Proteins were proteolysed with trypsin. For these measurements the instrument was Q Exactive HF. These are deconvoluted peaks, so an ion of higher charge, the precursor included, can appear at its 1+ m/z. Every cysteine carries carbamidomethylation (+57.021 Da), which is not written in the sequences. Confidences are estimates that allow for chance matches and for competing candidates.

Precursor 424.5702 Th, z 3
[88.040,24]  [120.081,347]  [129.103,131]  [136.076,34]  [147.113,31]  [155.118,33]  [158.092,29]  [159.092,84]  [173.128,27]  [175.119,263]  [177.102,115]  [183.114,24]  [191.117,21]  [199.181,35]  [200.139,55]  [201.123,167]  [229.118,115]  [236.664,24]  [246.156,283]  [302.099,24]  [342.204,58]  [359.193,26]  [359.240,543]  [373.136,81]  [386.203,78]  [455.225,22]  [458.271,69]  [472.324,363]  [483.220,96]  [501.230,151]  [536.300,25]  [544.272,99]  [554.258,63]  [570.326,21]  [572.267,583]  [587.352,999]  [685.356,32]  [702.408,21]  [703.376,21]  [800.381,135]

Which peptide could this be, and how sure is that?
KADADAIDLIAR
Assignment confidence: very high, 99%
Also possible: none

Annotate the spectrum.
175.119  y1 +R
246.156  y2 +A
359.240  y3 +I
472.324  y4 +L
236.664  y4^2
587.352  y5 +D
200.139  b2 +KA
386.203  b4 +DA
501.230  b5 +D
572.267  b6 +A
685.356  b7 +I
800.381  b8 +D
158.092  y1-NH3
570.326  y5-NH3
342.204  y6-NH3^2
183.114  b2-NH3
483.220  b5-H2O
554.258  b6-H2O
544.272  a6
201.123  ID-CO internal
229.118  ID internal
302.099  DAD internal
373.136  ADAD internal
88.040  imm(D)

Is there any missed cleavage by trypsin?
Count: 1. Location: after K1.

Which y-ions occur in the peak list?
y1, y2, y3, y4 and y5.